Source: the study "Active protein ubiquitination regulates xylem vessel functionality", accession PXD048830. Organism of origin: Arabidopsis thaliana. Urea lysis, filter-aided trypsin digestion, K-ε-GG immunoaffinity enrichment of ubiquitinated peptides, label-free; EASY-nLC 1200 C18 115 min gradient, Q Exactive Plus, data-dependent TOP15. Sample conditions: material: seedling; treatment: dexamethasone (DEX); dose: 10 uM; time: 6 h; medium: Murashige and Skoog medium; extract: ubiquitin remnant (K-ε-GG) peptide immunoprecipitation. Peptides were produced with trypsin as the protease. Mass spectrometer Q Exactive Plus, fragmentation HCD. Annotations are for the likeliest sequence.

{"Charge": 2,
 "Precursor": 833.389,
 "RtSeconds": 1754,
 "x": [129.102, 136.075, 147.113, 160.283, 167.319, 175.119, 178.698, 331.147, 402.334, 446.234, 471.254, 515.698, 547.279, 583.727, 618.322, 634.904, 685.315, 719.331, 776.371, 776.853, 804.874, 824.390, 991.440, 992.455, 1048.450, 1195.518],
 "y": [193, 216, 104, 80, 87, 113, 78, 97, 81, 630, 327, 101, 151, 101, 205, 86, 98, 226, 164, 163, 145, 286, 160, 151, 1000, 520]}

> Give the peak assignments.
- 175.119: y1
- 446.234: y4
- 547.279: y5
- 1048.450: y10
- 1195.518: y11
- 719.331: y12²⁺
- 471.254: b3
- 618.322: b4

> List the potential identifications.
LDK[+114.0429]FGGEEETPSSR
Conf.: 99%
Competing matches: none close

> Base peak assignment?
m/z 1048.450 represents y10, namely the last 10 residues (GGEEETPSSR), charge 1+.

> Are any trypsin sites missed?
None were missed.

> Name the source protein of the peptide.
Thiohydroximate-O-sulfate sulfur/sulfate-lyase (nitrile-forming) NSP1 (NSP1, Q9SDM9), residues 417 to 430 (shared; other genes: 5).

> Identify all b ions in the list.
b3 and b4.